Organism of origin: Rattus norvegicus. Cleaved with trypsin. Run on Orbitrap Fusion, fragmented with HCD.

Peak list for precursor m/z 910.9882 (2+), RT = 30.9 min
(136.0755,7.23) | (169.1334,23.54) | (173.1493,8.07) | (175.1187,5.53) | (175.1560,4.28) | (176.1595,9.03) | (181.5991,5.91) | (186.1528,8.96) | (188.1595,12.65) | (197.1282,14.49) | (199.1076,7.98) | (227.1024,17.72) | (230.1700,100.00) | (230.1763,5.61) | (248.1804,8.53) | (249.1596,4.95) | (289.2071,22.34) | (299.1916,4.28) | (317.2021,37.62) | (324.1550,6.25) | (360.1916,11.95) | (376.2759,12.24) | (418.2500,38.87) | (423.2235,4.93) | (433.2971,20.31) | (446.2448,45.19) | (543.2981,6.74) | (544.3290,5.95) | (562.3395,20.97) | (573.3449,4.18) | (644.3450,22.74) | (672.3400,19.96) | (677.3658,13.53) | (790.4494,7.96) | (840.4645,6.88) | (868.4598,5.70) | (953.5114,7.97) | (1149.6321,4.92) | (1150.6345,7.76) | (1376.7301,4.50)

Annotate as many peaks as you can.
136.08 -> imm(Y), 169.13 -> internal PV-CO, 197.13 -> internal PV, 199.11 -> internal EP-CO, 227.10 -> internal EP, 230.17 -> cleaved tag, 289.21 -> a1, 317.20 -> b1, 324.16 -> internal PEP, 360.19 -> internal PVY, 376.28 -> y1, 418.25 -> a2, 423.22 -> internal PEPV, 433.30 -> y2, 446.24 -> b2, 543.30 -> b3, 544.33 -> y3-H2O, 562.34 -> y3, 644.35 -> a4, 672.34 -> b4, 677.37 -> y4, 790.45 -> y5, 840.46 -> a6, 868.46 -> b6, 953.51 -> y6, 1149.63 -> y8

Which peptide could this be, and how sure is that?
(+229.16)-SEPEPVYIDEGK(+229.16) (prob. 99%)

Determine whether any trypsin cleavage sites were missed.
No site was missed.

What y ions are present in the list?
y1, y2, y3, y4, y5, y6 and y8.

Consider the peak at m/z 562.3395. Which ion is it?
The peak at m/z 562.3395 is y3: the last 3 residues (EGK), charge 1+.

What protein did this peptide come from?
Signal transducing adapter molecule 2 (Stam2, Q5XHY7), residues 285 to 296.